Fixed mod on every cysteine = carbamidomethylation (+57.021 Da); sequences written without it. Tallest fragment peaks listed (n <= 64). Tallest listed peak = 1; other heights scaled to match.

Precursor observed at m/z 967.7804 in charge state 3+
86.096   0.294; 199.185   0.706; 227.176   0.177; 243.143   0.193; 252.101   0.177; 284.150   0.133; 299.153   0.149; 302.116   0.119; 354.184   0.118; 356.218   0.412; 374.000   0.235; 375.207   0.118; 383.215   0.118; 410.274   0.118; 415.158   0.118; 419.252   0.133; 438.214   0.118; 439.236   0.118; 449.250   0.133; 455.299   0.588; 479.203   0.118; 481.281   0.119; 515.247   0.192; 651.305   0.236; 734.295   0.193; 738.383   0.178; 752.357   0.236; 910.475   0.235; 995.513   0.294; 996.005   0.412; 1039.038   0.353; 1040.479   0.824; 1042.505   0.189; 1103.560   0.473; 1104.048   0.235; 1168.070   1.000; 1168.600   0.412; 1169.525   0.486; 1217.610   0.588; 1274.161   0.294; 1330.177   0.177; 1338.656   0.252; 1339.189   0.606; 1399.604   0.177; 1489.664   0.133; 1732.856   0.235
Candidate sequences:
  LIGFYDHNGISIDGETEGWFTDDTAK: about even
Interpreted peaks: 86.096 -> Imm-L/I, 199.185 -> a_2, 227.176 -> b_2, 1040.479 -> y_9, 1169.525 -> y_10, 1217.610 -> b_11, 1399.604 -> y_12, 1732.856 -> b_16

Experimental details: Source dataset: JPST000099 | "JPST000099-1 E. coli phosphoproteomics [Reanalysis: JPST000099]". The analysed material came from Escherichia coli. Conditions of this sample: extract: phosphopeptide enrichment. The protease used was trypsin. Spectra from TripleTOF 5600.